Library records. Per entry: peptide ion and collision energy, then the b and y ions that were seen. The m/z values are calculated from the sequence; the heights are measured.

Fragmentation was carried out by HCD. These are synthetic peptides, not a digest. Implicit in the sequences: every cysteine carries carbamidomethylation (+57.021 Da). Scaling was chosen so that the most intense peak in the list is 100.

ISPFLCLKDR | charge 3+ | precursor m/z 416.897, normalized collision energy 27
> 175.119/8 y1
> 201.123/20 b2
> 290.146/4 y2
> 346.181/6 y5++
> 402.723/17 y6++
> 418.241/6 y3
> 445.245/1 b4
> 476.258/40 y7++
> 524.784/100 y8++
> 531.325/9 y4
> 568.300/33 y9++
> 691.356/22 y5
> 804.440/24 y6
> 951.508/11 y7

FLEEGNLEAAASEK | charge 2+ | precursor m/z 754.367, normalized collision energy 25
> 147.113/7 y1
> 261.160/94 b2
> 276.155/7 y2
> 363.187/29 y3
> 390.202/39 b3
> 434.225/25 y4
> 505.262/26 y5
> 519.245/20 b4
> 559.770/3 y11++
> 576.299/41 y6
> 624.291/25 y12++
> 680.833/16 y13++
> 690.309/4 b6
> 705.341/61 y7
> 803.393/9 b7
> 818.425/33 y8
> 932.468/23 y9
> 989.490/85 y10
> 1003.473/2 b9
> 1074.510/4 b10
> 1118.532/71 y11
> 1145.547/3 b11
> 1247.575/100 y12
> 1360.659/4 y13

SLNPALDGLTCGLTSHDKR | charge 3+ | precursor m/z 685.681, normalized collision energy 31
> 175.119/18 y1
> 201.123/47 b2
> 278.154/1 y4++
> 303.214/54 y2
> 315.166/11 b3
> 412.219/3 b4
> 418.241/5 y3
> 537.261/7 y9++
> 555.300/5 y4
> 587.785/13 y10++
> 642.332/12 y5
> 644.327/5 y11++
> 672.838/41 y12++
> 730.352/39 y13++
> 743.379/18 y6
> 786.894/38 y14++
> 822.412/24 y15++
> 856.464/4 y7
> 870.939/100 y16++
> 913.485/13 y8
> 927.960/18 y17++
> 982.520/1 b10
> 1073.516/16 y9
> 1174.563/18 y10
> 1287.647/1 y11
> 1344.669/9 y12
> 1459.696/7 y13
> 1572.780/3 y14

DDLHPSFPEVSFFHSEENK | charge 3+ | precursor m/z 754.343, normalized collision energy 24
> 261.156/13 y2
> 481.204/52 b4
> 519.241/4 y4
> 562.754/9 y9++
> 606.273/9 y5
> 612.288/9 y10++
> 612.780/9 b11++
> 725.336/13 y12++
> 743.332/17 y6
> 798.870/9 y13++
> 812.357/9 b7
> 828.378/4 b14++
> 890.400/9 y7
> 890.912/100 y15++
> 1000.937/13 b17++
> 1038.453/13 b9
> 1124.501/9 y9

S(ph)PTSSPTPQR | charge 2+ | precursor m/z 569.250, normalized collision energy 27
> 175.119/5 y1
> 265.058/17 b2
> 299.669/5 y5++
> 303.178/1 y2
> 343.185/2 y6++
> 366.106/13 b3
> 400.230/26 y3
> 437.225/2 y8++
> 453.138/4 b4
> 485.751/7 y9++
> 501.278/4 y4
> 540.170/4 b5
> 598.331/100 y5
> 685.363/55 y6
> 738.271/2 b7
> 772.395/54 y7
> 873.442/11 y8

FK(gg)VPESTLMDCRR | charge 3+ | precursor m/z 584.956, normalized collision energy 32
> 175.119/4 y1
> 246.129/4 y3++
> 390.214/7 b2
> 489.282/9 b3
> 491.251/6 y3
> 519.745/8 y8++
> 584.266/3 y9++
> 606.278/1 y4
> 632.792/100 y10++
> 682.326/70 y11++
> 803.395/11 y12++

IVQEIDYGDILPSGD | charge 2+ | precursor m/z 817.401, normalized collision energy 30
> 134.045/2 y1
> 191.066/2 y2
> 213.160/2 b2
> 278.098/10 y3
> 341.218/5 b3
> 375.151/100 y4
> 470.261/12 b4
> 488.235/9 y5
> 583.345/6 b5
> 698.372/6 b6
> 861.435/5 b7
> 918.457/2 b8
> 1033.484/11 b9
> 1146.568/5 b10
> 1259.652/1 b11

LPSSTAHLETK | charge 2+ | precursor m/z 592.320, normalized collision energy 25
> 147.113/3 y1
> 211.144/9 b2
> 248.160/13 y2
> 298.176/3 b3
> 377.203/3 y3
> 385.208/1 b4
> 487.251/9 y9++
> 490.287/3 y4
> 519.267/1 b10++
> 535.777/100 y10++
> 557.293/1 b6
> 627.346/4 y5
> 694.352/2 b7
> 698.383/4 y6
> 799.431/3 y7
> 807.436/2 b8
> 886.463/6 y8
> 936.479/9 b9
> 973.495/21 y9
> 1037.526/2 b10
> 1070.548/5 y10

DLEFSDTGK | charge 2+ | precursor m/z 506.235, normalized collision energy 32
> 147.113/5 y1
> 204.134/17 y2
> 229.118/61 b2
> 254.124/1 y5++
> 305.182/41 y3
> 358.161/11 b3
> 420.209/17 y4
> 507.241/47 y5
> 654.309/88 y6
> 783.352/100 y7

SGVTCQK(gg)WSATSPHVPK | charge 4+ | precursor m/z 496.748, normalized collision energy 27
> 145.061/33 b2
> 147.113/17 y1
> 244.129/31 b3
> 244.166/100 y2
> 289.176/25 y5++
> 332.692/12 y6++
> 343.234/15 y3
> 345.177/19 b4
> 370.529/5 y10+++
> 383.216/26 y7++
> 418.735/24 y8++
> 438.206/14 b7++
> 451.242/20 y11+++
> 462.251/78 y9++
> 480.293/8 y4
> 531.245/17 b8++
> 547.272/46 y13+++
> 555.291/42 y10++
> 577.346/64 y5
> 580.954/82 y14+++
> 613.977/14 y15+++
> 633.266/17 b6
> 664.378/40 y6
> 676.359/11 y11++
> 740.389/22 y12++
> 765.425/70 y7
> 820.404/15 y13++
> 836.462/38 y8
> 870.928/16 y14++
> 875.404/24 b7
> 923.495/38 y9
> 1109.574/5 y10

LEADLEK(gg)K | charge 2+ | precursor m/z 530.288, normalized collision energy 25
> 147.113/2 y1
> 243.134/59 b2
> 314.171/7 b3
> 389.251/9 y2
> 409.224/6 y6++
> 429.198/7 b4
> 473.746/8 y7++
> 518.293/11 y3
> 542.282/2 b5
> 631.377/13 y4
> 671.325/4 b6
> 746.404/21 y5
> 817.441/100 y6
> 913.463/2 b7
> 946.484/19 y7